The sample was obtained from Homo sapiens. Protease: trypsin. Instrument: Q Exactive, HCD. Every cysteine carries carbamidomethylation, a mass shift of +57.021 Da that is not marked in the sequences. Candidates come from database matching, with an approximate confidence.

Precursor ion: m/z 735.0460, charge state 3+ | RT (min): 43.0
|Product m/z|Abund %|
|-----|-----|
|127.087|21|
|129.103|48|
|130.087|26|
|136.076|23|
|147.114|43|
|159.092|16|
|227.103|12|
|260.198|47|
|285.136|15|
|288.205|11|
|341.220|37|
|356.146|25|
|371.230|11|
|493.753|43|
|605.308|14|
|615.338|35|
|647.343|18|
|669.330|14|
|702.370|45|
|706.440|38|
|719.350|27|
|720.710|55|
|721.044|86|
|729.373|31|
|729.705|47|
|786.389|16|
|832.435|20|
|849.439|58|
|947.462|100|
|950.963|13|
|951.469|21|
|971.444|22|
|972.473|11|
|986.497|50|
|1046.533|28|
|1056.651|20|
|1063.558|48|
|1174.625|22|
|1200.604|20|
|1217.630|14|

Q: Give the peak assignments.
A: [(947.462, "b8"), (849.439, "y7"), (986.497, "y8"), (129.103, "y1-H2O"), (260.198, "y2"), (729.705, "p-NH3+++ iso1"), (702.370, "y6"), (147.114, "y1"), (493.753, "y8++"), (615.338, "y5"), (729.373, "p-NH3+++"), (1046.533, "b9"), (719.350, "b6"), (130.087, "y1-NH3"), (356.146, "internal PEE"), (832.435, "b7"), (1200.604, "b10-NH3"), (786.389, "b13-NH3++"), (285.136, "internal HF"), (669.330, "b11-NH3++"), (1217.630, "b10"), (605.308, "b5"), (227.103, "internal PE"), (972.473, "b16++"), (371.230, "y3-H2O")]

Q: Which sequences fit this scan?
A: DRFSVNLDVK[Carbamyl]HFSPEELK
Posterior probability: 0.90
Other contenders: n/a

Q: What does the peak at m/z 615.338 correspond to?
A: Assignment for m/z 615.338: y5, i.e. the last 5 residues (PEELK), charge 1+.